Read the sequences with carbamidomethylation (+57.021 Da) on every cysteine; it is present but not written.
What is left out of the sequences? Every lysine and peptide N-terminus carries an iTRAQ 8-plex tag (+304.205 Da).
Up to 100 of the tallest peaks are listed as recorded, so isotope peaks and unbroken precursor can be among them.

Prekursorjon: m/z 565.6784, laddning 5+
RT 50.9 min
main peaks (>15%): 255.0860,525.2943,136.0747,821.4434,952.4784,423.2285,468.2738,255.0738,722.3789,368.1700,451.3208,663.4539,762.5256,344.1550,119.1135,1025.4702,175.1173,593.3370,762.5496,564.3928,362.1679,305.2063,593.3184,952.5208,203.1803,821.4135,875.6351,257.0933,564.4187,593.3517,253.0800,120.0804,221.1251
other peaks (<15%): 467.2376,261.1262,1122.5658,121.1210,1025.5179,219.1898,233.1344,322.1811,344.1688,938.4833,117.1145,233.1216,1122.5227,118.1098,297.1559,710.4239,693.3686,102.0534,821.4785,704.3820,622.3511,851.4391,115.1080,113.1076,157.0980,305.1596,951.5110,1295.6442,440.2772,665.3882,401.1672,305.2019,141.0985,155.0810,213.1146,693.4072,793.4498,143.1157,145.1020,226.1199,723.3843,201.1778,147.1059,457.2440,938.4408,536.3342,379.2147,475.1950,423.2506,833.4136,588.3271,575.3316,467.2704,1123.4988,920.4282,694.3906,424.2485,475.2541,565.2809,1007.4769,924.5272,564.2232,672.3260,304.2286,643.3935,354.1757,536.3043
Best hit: YGPAQMPYTLLYPSSEEGLTFR [99%]
Modified residues: only the fixed ones
Precursor error: -19.1 ppm
Residues whose order the peaks leave open: P7-Y12
Explained peaks:
ion	m/z
y1+ +R	175.1173
y2+ +F	322.1811
y3+ +T	423.2285
y4+ +L	536.3043
y5+ +G	593.3370
y6+ +E	722.3789
y7+ +E	851.4391
y8+ +S	938.4408
y9+ +S	1025.4702
y10+ +P	1122.5227
b1+ +Y	468.2738
b2+ +G	525.2943
b3+ +P	622.3511
b4+ +A	693.3686
b5+ +Q	821.4434
b6+ +M	952.4784
y2-NH3+	305.1596
y5-H2O+	575.3316
y6-H2O+	704.3820
y7-H2O+	833.4136
y8-H2O+	920.4282
y9-H2O+	1007.4769
b9-H2O+	1295.6442
a1+	440.2772
a4+	665.3882
a5+	793.4498
internal GPA	226.1199
internal PAQ	297.1559
internal PYT-H2O	344.1550
internal GPAQ	354.1757
internal PYT	362.1679
internal PSSE	401.1672
internal PYTL	475.2541
internal PYTLL	588.3271
imm E	102.0534
imm Y	136.0747
intact tag	305.2063
reporter	113.1076
reporter	115.1080
reporter	117.1145
reporter	118.1098
reporter	119.1135
reporter	121.1210
y6+ isotope	723.3843

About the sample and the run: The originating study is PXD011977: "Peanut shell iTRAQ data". The sample was taken from Arachis hypogaea. Peptides were produced with trypsin as the protease. Data acquired on TripleTOF 5600.